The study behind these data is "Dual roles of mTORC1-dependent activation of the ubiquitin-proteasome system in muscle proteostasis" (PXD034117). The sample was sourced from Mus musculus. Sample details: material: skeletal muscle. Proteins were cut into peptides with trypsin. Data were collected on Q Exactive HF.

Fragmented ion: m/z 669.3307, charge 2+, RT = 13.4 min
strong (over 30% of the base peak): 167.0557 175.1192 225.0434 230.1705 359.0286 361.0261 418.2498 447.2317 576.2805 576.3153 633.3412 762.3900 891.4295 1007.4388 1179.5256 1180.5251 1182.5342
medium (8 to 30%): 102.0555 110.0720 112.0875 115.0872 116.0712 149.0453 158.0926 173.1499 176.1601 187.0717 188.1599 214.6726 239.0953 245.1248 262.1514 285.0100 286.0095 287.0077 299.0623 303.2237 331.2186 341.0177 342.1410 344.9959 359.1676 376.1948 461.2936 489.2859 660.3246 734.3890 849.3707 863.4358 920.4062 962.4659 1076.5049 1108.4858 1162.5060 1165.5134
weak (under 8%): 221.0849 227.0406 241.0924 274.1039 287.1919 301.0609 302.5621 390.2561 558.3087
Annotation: 175.12 = y1, 262.15 = y2, 376.19 = y3, 447.23 = y4, 576.28 = y5, 849.37 = y8, 920.41 = y9, 1007.44 = y10, 331.22 = b1, 418.25 = b2, 489.29 = b3, 576.32 = b4, 633.34 = b5, 762.39 = b6, 891.43 = b7, 962.47 = b8, 1076.50 = b9, 158.09 = y1-17, 245.12 = y2-17, 359.17 = y3-17, 558.31 = b4-18, 303.22 = a1, 390.26 = a2, 461.29 = a3, 734.39 = a6, 863.44 = a7, 660.32 = prec-18(2+), 187.07 = int GE, 274.10 = int SGE, 102.06 = imm E, 112.09 = imm R-17, 230.17 = tag ion
Call: [TMT6plex]-TSASGEEANSR (prob. 0.99)
Modified residues: a TMT 6/10/11-plex tag on the N-terminus
Chemical formula: C49[13C]4H89N16[15N]O23
Error: +3.5 ppm
Matched intensity: 55%
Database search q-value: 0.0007
From protein: PDZ and LIM domain protein 1 (Pdlim1, O70400)
Location: 165-175
Organism: Mus musculus
Measured neutral mass: 1336.647 Da
Order taken from the database: none